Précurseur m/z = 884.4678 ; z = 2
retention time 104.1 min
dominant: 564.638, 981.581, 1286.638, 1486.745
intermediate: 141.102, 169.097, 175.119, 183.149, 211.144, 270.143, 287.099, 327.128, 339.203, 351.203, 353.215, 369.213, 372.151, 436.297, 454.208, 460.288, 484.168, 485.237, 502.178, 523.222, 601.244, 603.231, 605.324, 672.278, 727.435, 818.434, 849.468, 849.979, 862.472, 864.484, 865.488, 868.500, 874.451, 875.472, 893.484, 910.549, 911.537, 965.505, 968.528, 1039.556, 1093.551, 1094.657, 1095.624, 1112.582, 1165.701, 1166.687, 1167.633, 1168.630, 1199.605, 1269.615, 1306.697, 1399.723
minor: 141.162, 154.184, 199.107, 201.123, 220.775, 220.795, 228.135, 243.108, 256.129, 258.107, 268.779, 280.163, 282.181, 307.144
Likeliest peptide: APISLSSFFNVSTLER, almost certain
Modifications: none | Elemental formula: C80H126N20O25 | Calculated monoisotopic mass: 1766.9203 Da | Intensity explained: 33% | Backbone bonds with an ion: 10 of 15 | Organism: Homo sapiens | Precursor neutral mass: 1766.921 Da | Stretches of unproven order: A1-P2, N10-V11, S12-E15
Fragment ions:
- 175.119: y1
- 605.324: y5
- 818.434: y7
- 965.505: y8
- 1112.582: y9
- 1199.605: y10
- 1286.638: y11
- 1399.723: y12
- 1486.745: y13
- 169.097: b2
- 282.181: b3
- 369.213: b4
- 1269.615: y11-NH3
- 351.203: b4-H2O
- 141.102: a2

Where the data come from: The sample analysed here came from Homo sapiens. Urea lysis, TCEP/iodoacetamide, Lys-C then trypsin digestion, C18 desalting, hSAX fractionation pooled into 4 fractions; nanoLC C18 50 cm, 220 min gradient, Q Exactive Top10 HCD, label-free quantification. Conditions of this sample: strain: NB4; material: cells; medium: RPMI-1640; method: label-free nanoLC-MS/MS, Q Exactive, Top10 HCD. The technique used to fragment the peptides was HCD.